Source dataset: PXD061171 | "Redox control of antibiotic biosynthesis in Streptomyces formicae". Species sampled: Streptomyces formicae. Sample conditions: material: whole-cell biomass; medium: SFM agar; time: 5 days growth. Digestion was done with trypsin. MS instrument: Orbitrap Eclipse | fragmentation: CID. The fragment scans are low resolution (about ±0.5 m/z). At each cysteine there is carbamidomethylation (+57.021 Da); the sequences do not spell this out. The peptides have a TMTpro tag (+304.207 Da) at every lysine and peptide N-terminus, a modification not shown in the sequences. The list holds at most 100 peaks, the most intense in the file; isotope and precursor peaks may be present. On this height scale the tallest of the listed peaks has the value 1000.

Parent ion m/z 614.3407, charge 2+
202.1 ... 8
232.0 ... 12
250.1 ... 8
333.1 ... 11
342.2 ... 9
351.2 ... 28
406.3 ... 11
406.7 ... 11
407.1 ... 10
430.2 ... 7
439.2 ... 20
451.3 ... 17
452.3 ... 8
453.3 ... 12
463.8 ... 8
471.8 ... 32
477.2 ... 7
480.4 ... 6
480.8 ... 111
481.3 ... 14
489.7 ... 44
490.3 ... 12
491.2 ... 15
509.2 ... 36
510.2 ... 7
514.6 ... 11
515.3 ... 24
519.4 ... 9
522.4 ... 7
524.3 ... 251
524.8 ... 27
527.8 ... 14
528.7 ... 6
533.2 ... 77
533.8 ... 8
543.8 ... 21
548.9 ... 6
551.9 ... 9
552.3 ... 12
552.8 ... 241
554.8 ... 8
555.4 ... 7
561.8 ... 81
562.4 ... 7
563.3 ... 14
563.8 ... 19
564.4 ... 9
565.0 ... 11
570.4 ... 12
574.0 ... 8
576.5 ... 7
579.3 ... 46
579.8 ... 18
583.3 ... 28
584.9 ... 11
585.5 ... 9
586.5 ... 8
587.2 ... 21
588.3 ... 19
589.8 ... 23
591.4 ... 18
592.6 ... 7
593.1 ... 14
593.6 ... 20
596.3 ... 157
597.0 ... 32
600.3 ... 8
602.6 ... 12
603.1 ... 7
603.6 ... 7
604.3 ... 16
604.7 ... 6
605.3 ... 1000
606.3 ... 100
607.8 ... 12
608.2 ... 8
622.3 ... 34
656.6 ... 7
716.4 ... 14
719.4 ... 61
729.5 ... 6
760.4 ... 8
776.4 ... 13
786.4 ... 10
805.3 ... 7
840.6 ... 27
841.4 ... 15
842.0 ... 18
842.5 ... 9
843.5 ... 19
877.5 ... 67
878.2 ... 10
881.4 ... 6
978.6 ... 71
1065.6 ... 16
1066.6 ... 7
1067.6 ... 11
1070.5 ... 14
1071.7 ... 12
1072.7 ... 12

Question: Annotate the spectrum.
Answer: 351.2 (y(4)), 509.2 (y(6) +GT), 622.3 (y(7) +L), 606.3 (b(3) +TTV), 719.4 (b(4) +L), 877.5 (b(6) +GT), 978.6 (b(7) +T), 605.3 (p-H2O++), 510.2 (y(6) iso1)

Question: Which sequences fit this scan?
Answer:
  TTVLGTTSGS - 0.99

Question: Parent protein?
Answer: Serine protease (KY5_1625c, A0A291Q580), residues 163 to 172.